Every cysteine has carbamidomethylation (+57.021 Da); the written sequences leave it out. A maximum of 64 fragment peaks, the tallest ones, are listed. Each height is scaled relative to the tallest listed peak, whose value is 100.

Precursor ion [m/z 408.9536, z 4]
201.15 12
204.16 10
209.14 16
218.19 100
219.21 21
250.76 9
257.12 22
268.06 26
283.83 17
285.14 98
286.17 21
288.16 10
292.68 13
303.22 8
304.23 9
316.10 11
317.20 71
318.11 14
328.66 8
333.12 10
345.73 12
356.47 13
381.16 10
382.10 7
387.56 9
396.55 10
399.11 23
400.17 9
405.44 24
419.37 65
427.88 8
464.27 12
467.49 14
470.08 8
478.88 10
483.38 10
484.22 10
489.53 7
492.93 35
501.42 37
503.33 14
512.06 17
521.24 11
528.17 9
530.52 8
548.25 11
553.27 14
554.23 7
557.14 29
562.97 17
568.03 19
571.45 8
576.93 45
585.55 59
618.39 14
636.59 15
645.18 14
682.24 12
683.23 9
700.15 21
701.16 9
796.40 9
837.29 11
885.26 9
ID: FHNETAHFQGFVAK, probability 99%
Mods: none; Mass error: +0.5 ppm; Bonds covered: 9 of 13; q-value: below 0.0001; Source protein: Putative monooxygenase YcnE (ycnE, P94425); Residues: 64-77; Observed mass: 1631.785 Da
Assigned peaks: {"218.19": "y2", "317.20": "y3", "464.27": "y4", "521.24": "y5", "796.40": "y7", "467.49": "y8++", "553.27": "y10++", "285.14": "b2", "528.17": "b4", "700.15": "b6", "837.29": "b7", "419.37": "b7++", "492.93": "b8++", "585.55": "b10++", "201.15": "y2-NH3", "381.16": "b3-H2O", "682.24": "b6-H2O", "257.12": "a2", "399.11": "b3 or y7++", "701.16": "b6 isotope"}

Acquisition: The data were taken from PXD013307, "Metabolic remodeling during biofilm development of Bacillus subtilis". Source organism: Bacillus subtilis subsp. subtilis NCIB 3610 = ATCC 6051 = DSM 10. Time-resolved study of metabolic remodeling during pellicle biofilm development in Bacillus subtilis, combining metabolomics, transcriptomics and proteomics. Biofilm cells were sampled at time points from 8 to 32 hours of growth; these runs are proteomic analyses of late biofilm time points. Recorded for this sample: strain: NCIB 3610; material: pellicle biofilm cells; time: 32 h. The proteins underwent trypsin digestion. Fragment ions were generated by HCD. Fragment m/z values are accurate only to about 0.5.